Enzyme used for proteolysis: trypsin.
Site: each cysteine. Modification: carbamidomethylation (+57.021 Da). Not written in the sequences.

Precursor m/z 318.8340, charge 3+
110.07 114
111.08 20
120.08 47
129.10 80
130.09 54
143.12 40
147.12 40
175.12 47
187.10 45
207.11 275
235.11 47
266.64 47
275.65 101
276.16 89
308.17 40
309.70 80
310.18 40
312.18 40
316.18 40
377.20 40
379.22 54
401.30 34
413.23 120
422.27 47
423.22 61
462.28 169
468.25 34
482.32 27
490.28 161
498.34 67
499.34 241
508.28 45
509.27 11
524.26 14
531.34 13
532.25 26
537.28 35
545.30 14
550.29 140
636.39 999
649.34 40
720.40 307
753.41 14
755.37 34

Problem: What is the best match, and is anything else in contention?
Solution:
1. SFAVHTHR, near certain, 99%

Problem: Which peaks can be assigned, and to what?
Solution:
y6 720.40
y3^2 207.11
y4 550.29
y3 413.23
imm(H) 110.07
y4^2 275.65
y1 175.12
b2 235.11
y4-H2O^2 266.64
imm(F) 120.08
internal AVH 308.17
y2 312.18
y5-H2O^2 316.18
y5 649.34
b5-H2O 524.26

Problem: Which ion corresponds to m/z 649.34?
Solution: That's y5 at m/z 649.34, in other words the last 5 residues (VHTHR), charge 1+.

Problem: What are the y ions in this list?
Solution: y1, y2, y3, y4, y5 and y6.